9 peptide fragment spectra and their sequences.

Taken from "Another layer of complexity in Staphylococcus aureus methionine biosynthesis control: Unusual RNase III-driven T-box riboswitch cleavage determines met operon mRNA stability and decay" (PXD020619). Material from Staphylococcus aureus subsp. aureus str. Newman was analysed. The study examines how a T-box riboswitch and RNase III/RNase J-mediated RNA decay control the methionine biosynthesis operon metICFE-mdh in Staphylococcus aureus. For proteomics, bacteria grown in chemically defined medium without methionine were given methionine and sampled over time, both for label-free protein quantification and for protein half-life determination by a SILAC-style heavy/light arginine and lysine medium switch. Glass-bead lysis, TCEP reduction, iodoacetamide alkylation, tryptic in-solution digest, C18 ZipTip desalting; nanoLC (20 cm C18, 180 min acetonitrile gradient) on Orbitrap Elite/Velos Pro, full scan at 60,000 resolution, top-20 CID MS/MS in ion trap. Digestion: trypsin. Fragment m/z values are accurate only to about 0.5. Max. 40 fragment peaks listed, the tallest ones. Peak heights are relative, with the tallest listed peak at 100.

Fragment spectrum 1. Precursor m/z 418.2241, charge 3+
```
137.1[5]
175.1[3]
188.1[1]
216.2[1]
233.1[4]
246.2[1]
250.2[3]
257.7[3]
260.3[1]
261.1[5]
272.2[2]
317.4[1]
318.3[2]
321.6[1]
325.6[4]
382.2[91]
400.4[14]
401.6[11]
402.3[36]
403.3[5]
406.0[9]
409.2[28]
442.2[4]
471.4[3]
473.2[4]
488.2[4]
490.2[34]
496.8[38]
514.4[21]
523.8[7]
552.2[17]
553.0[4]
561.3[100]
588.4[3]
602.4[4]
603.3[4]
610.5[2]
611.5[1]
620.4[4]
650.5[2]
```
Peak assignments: 514.4 y4 | 257.7 y4^2 | 650.5 y5 +K[+8.0142] | 382.2 y6^2 +I | 496.8 y8^2 +ND | 561.3 y9^2 +E | 261.1 b2 +ME | 490.2 b4 +ND | 603.3 b5 +I | 400.4 y3-NH3 | 473.2 b4-NH3 | 233.1 a2
Possible peptides: {"MENDIK[+8.0142]PVYK[+8.0142]": "99%"}
PTMs: a heavy SILAC label on K6 and a heavy SILAC label on K10; Chemical formula: C43[13C]12H89N9[15N]4O17S; Error: +0.1 ppm

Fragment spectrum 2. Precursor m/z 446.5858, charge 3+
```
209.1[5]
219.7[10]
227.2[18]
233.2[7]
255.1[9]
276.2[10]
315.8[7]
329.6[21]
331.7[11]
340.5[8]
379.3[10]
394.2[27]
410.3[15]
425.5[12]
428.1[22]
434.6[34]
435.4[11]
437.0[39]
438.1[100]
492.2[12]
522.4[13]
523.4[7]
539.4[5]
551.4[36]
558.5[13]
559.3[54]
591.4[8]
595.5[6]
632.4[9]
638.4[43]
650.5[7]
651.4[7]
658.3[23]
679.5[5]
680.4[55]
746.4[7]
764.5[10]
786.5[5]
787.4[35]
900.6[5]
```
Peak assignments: 438.1 y4 | 219.7 y4^2 | 551.4 y5 +L | 276.2 y5^2 | 680.4 y6 +E | 340.5 y6^2 | 559.3 b5 | 658.3 b6 +V | 329.6 b6^2 | 787.4 b7 +E | 900.6 b8 +L | 331.7 y6-H2O^2 | 394.2 b7^2 or b4-H2O
Possible peptides: {"K[+8.0142]FGAFVELPEGK[+8.0142]": "85%"}
PTMs: a heavy SILAC label on K1 and a heavy SILAC label on K12; Chemical formula: C51[13C]12H96N10[15N]4O17; Error: -0.5 ppm

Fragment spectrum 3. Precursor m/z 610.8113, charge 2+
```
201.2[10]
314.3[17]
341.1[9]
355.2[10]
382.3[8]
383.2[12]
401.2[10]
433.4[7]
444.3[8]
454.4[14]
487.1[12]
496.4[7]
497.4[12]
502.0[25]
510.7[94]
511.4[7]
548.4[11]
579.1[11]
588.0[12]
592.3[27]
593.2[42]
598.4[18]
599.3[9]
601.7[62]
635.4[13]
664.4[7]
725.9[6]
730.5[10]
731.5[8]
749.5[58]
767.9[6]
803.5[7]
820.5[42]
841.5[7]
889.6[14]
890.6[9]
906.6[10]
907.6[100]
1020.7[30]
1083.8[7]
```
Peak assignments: 433.4 y3 +TFR[+10.0083] | 548.4 y4 +D | 635.4 y5 +S | 749.5 y6 +N | 820.5 y7 +A | 907.6 y8 +S | 1020.7 y9 +L | 510.7 y9^2 | 201.2 b2 +SL | 314.3 b3 +L | 889.6 b9 | 803.5 y7-NH3 | 502.0 y9-H2O^2 | 383.2 b4-H2O | 454.4 b5-H2O or y8^2 | 601.7 p-H2O^2 | 890.6 b9 iso1
Possible peptides: {"SLLSANSDTFR[+10.0083]": "99%"}
PTMs: a heavy SILAC label on R11; Chemical formula: C45[13C]6H83N11[15N]4O19; Error: +0.7 ppm

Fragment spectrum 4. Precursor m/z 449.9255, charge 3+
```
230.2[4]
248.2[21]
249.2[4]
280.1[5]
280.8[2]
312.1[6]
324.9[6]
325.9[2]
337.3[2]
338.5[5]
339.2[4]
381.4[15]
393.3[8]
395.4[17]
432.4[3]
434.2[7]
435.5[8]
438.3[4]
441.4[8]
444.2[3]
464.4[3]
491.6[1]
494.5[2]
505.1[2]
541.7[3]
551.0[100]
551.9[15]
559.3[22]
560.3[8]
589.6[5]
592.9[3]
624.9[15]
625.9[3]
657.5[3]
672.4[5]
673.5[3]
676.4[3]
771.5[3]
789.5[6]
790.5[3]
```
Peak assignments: 248.2 y2 +TK | 559.3 y5 +PVD | 672.4 y6 +L | 464.4 b4 | 676.4 b6 +IV | 789.5 b7 +L | 395.4 b7^2 | 551.0 b10^2 +PVD | 230.2 y2-H2O | 790.5 b7 iso1
Possible peptides: {"[+26.0157]-HGDKIVLPVDTK": "85%"}
PTMs: an acetaldehyde adduct on the N-terminus; Error: -0.8 ppm

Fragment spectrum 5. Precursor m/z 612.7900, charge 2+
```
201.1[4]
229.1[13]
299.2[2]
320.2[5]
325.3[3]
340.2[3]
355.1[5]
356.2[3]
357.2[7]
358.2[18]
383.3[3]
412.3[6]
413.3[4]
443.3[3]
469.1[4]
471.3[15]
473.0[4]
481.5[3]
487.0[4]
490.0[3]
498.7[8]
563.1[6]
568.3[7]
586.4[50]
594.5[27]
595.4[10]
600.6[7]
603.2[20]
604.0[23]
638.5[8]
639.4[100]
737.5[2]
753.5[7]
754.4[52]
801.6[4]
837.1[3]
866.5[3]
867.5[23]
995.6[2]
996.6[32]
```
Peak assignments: 299.2 y2 +NR[+10.0083] | 413.3 y3 +N | 639.4 y5 +PE | 320.2 y5^2 | 754.4 y6 +D | 867.5 y7 +L | 996.6 y8 +E | 498.7 y8^2 | 229.1 b2 +VE | 358.2 b3 +E | 471.3 b4 +L | 586.4 b5 +D | 737.5 y6-NH3 | 340.2 b3-H2O | 568.3 b5-H2O | 443.3 a4 | 604.0 p-H2O^2
Possible peptides: {"VEELDPENNR[+10.0083]": "99%"}
PTMs: a heavy SILAC label on R10; Chemical formula: C43[13C]6H79N11[15N]4O21; Error: -0.3 ppm

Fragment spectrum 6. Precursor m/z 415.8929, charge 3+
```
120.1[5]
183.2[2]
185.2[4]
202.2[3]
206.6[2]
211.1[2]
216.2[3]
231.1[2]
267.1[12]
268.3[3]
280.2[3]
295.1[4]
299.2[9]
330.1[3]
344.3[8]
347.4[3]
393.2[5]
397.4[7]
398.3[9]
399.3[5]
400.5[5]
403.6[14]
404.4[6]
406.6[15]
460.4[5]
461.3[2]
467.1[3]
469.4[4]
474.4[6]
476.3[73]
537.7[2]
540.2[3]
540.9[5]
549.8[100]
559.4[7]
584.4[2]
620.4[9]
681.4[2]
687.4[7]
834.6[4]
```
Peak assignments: 185.2 y1 +R[+10.0083] | 299.2 y2 +N | 559.4 y4 +FL | 393.2 y6^2 +PE | 476.3 y7^2 +R[+10.0083] | 549.8 y8^2 +F | 295.1 b2 +FF | 687.4 b5 +R[+10.0083]PE | 344.3 b5^2 | 834.6 b6 +F | 474.4 b7^2 +L | 267.1 a2
Possible peptides: {"FFR[+10.0083]PEFLNR[+10.0083]": "99%"}
PTMs: a heavy SILAC label on R3 and a heavy SILAC label on R9; Chemical formula: C47[13C]12H84N8[15N]8O13; Error: -0.0 ppm

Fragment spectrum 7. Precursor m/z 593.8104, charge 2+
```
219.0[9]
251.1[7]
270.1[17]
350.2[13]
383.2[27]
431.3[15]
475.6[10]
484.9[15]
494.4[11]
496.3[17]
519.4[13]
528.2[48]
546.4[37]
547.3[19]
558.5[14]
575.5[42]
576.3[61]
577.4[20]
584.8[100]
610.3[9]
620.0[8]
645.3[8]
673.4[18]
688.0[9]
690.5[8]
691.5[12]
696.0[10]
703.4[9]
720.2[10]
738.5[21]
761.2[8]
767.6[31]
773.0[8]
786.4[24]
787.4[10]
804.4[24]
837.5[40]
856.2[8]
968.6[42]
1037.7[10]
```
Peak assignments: 219.0 y2 +SL | 350.2 y3 +M | 691.5 y6 +NQV | 804.4 y7 +L | 270.1 b2 +[+26.0157]-EN | 383.2 b3 +I | 496.3 b4 +L | 610.3 b5 +N | 738.5 b6 +Q | 837.5 b7 +V | 968.6 b8 +M | 431.3 y4-H2O | 673.4 y6-H2O | 786.4 y7-H2O | 1037.7 b9-H2O | 584.8 p-H2O^2 | 787.4 y7-H2O iso1
Possible peptides: {"[+26.0157]-ENILNQVMSL": "90%"}
PTMs: an acetaldehyde adduct on the N-terminus; Error: -0.1 ppm

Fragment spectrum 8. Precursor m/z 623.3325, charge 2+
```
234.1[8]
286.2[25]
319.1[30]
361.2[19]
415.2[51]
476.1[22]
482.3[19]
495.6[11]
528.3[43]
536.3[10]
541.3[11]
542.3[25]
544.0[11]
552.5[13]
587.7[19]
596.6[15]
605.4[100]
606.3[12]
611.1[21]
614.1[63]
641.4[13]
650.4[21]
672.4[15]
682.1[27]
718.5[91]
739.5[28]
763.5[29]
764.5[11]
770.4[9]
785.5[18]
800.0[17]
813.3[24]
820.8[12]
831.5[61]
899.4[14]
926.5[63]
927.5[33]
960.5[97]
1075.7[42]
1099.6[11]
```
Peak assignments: 234.1 y2 +SK | 605.4 y5 +EEI | 718.5 y6 +I | 831.5 y7 +L | 960.5 y8 +E | 1075.7 y9 +D | 286.2 b2 +[+57.0215]-ID | 415.2 b3 +E | 528.3 b4 +L | 641.4 b5 +I | 770.4 b6 +E | 899.4 b7 +E | 1099.6 b9 +IS | 614.1 p-H2O^2 | 606.3 y5 iso1
Possible peptides: {"[+57.0215]-IDELIEEISK": "85%"}
PTMs: carbamidomethylation on the N-terminus; Chemical formula: C54H92N12O21; Error: +0.4 ppm

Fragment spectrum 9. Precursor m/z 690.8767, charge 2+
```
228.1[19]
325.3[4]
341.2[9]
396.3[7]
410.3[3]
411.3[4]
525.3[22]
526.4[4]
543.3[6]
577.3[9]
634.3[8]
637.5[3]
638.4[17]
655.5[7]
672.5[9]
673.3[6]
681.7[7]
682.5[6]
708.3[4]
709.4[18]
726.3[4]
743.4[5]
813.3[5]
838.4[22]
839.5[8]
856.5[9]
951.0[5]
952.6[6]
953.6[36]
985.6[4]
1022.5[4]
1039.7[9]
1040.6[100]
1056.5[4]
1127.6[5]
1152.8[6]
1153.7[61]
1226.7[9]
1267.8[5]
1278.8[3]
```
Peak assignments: 325.3 y3 +AVK[+8.0142] | 396.3 y4 +A | 638.4 y6 +IE | 709.4 y7 +A | 953.6 y9 +DE | 1040.6 y10 +S | 1153.7 y11 +I | 577.3 y11^2 | 1267.8 y12 +N | 634.3 y12^2 | 228.1 b2 +IN | 341.2 b3 +I | 543.3 b5 +SD | 672.5 b6 +E | 743.4 b7 +A | 856.5 b8 +I | 985.6 b9 +E | 1056.5 b10 +A | 1127.6 b11 +A | 1226.7 b12 +V | 1022.5 y10-H2O | 410.3 b4-H2O | 411.3 b4-NH3 | 655.5 b6-NH3 | 726.3 b7-NH3 | 525.3 y5 or b5-H2O | 838.4 y8 or b8-H2O
Possible peptides: {"INISDEAIEAAVK[+8.0142]": "99%"}
PTMs: a heavy SILAC label on K13; Chemical formula: C53[13C]6H101N13[15N]2O22; Error: +0.1 ppm